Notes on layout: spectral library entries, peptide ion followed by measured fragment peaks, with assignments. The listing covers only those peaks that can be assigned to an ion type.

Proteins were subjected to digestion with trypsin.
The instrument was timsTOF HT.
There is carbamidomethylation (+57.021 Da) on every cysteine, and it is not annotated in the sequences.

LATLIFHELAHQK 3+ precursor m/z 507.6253
412.231 85 y3
483.267 61 y4
505.259 106 y8²⁺
596.346 179 y5
660.364 91 y11-NH3²⁺
668.872 577 y11²⁺
695.386 221 y12-H2O²⁺
707.385 77 y6-H2O
725.390 165 y6
862.448 324 y7
1122.606 623 y9
1235.692 304 y10
1336.743 895 y11
1407.781 999 y12
Confidence in the match: 99%

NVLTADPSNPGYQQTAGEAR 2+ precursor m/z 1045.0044
375.198 11 y3
428.252 18 b4
481.279 12 b5-H2O
499.293 21 b5
596.304 14 b6-H2O
604.304 18 y6
614.316 95 b6
711.381 10 b7
798.398 18 b8
860.421 28 y8
912.446 26 b9
1177.543 27 y11
1475.681 36 y14
1762.804 32 y17
1875.889 58 y18
2089.000 999 p
Confidence in the match: 99%

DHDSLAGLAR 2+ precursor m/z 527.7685
253.091 80 b2
368.120 90 b3
416.261 74 y4
455.158 61 b4
487.301 156 y5
518.765 227 p-H2O²⁺
550.228 50 b5-H2O
568.239 34 b5
600.385 27 y6
687.421 242 y7
696.291 27 b7
784.433 41 y8-H2O
802.439 387 y8
939.502 245 y9
1054.531 999 p
Confidence in the match: 99%

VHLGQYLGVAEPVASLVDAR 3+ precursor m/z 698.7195
407.238 71 b4
434.735 161 b8²⁺
464.275 153 y9²⁺
535.306 66 b5
660.370 388 y6
731.405 623 y7
811.448 243 b7
830.470 100 y8
868.468 420 b8
927.525 999 y9
967.534 225 b9
1038.564 99 b10
1167.620 107 b11
Confidence in the match: 99%